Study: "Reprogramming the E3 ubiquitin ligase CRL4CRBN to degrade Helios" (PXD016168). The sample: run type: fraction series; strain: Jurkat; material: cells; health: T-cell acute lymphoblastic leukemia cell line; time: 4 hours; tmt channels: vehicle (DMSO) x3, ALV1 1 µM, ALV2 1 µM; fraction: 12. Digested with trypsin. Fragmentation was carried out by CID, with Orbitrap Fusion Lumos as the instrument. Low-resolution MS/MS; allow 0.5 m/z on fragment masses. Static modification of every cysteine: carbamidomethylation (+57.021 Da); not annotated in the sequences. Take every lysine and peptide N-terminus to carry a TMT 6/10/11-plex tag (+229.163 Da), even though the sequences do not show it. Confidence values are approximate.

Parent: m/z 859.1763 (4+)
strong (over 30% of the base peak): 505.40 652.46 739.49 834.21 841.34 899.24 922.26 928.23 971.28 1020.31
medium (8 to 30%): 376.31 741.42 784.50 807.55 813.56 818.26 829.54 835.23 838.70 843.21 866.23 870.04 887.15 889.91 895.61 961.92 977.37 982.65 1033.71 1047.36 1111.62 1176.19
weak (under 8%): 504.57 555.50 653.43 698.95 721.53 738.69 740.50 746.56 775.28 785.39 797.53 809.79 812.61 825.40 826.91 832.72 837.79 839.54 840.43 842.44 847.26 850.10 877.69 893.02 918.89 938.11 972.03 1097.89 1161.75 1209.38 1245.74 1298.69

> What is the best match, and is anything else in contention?
DEHNYTLSIHELGPQEEESTGVSFEK
Est. probability: 0.99
Other possibilities: none

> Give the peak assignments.
899.24 (b22^3) | 739.49 (y4) | 928.23 (b23^3) | 1020.31 (b25^3) | 841.34 (b12^2 or b20-H2O^3) | 505.40 (y2) | 652.46 (y3) | 784.50 (b18^3) | 977.37 (b24^3) | 866.23 (b21^3) | 838.70 (y5) | 1176.19 (b18^2) | 376.31 (y1) | 870.04 (b13^2) | 982.65 (b15^2) | 813.56 (b19^3) | 895.61 (y6) | 1047.36 (b16^2) | 741.42 (b17^3) | 1111.62 (b17^2) | 740.50 (y4 M+1) | 1298.69 (b21^2) | 721.53 (y4-H2O) | 653.43 (y3 M+1)